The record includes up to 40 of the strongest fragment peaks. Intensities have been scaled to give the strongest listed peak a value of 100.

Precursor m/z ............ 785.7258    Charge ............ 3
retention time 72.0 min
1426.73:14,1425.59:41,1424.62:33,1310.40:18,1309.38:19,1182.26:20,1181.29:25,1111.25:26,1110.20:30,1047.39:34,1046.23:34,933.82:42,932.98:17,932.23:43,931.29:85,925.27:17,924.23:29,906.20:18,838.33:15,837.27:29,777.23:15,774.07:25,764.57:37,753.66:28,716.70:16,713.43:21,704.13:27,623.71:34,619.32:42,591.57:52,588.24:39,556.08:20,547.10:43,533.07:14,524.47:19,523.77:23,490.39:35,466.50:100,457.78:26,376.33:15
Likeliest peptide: (tmt)-DVYTESWAQDPSQENK(tmt)
Reliability: 0.99
Monoisotopic mass: 2354.1432 Da; Mass error: +5.2 ppm; Intensity explained: 61%; Backbone bonds with an ion: 9 of 15; Protein match: Bile salt-activated lipase (CEL, P19835); Measured neutral mass: 2354.156 Da; Termini: one end was not made by the enzyme; Stretches of unproven order: D1-E5, P11-Q13
Peak assignments:
1426.73:14 [n/a],1425.59:41 [n/a],1424.62:33 [b10],1310.40:18 [b9 iso1],1309.38:19 [b9],1182.26:20 [b8 iso1],1181.29:25 [b8],1111.25:26 [b7 iso1],1110.20:30 [b7],1047.39:34 [n/a],1046.23:34 [y7],933.82:42 [b14^2],932.98:17 [n/a],932.23:43 [y6 iso1],931.29:85 [y6],925.27:17 [b6 iso1],924.23:29 [b6],906.20:18 [b6-H2O],838.33:15 [b5 iso1],837.27:29 [b5],777.23:15 [n/a],774.07:25 [n/a],764.57:37 [n/a],753.66:28 [n/a],716.70:16 [y10^2],713.43:21 [n/a],704.13:27 [n/a],623.71:34 [y9^2],619.32:42 [y3],591.57:52 [b8^2],588.24:39 [y8^2],556.08:20 [n/a],547.10:43 [n/a],533.07:14 [n/a],524.47:19 [n/a],523.77:23 [y7^2],490.39:35 [y2],466.50:100 [n/a],457.78:26 [n/a],376.33:15 [y1]

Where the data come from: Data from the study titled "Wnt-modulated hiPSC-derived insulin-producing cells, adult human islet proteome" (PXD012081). The analysed material came from Homo sapiens. The sample: run type: fraction series; material: hiPSC-derived pancreatic endocrine cells and adult pancreatic islets (mixed in TMT pool); extract: basic pH reversed-phase peptide fraction. The proteins were cleaved with trypsin. Fragment spectra were generated by CID and measured on Orbitrap Fusion. Fragment masses are of low resolution, good to about 0.5 m/z.